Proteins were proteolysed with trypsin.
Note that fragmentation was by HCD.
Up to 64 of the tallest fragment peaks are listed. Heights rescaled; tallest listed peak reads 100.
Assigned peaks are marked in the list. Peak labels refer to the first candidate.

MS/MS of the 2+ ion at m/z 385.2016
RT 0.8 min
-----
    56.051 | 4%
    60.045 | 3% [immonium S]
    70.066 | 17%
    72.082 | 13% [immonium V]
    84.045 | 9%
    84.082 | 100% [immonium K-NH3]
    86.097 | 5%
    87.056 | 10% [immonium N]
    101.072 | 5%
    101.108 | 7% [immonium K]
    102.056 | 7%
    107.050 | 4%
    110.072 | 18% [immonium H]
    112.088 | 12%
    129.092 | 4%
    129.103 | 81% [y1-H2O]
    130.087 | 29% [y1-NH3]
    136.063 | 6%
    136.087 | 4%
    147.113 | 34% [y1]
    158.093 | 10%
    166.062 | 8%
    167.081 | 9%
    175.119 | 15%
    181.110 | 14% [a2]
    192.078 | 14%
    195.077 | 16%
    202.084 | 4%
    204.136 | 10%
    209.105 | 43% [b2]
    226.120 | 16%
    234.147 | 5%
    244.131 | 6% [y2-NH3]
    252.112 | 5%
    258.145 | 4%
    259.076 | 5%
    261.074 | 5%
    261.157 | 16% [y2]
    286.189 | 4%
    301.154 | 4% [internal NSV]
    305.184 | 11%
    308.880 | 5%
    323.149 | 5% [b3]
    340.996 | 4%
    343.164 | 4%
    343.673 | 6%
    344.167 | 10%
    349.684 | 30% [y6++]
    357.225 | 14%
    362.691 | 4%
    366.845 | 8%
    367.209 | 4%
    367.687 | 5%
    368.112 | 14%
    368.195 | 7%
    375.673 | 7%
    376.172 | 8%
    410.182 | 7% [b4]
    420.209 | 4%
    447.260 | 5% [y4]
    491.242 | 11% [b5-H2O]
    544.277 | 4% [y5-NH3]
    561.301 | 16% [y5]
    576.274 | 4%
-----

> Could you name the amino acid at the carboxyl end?
That is lysine (K).

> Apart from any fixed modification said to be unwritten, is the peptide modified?
None.

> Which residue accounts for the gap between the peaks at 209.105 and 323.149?
The gap equals 114.044 and corresponds to asparagine (N), which has a residue mass of 114.043.

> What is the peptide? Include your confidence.
AHNSVNK (99%)

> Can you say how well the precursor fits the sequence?
The expected m/z is 385.2012, making the error +1.0 ppm.

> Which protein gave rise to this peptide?
Msx2-interacting protein (SPEN, Q96T58), residues 62 to 68.

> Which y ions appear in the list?
y1, y2, y4, y5 and y6.

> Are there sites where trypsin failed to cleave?
Count: 0.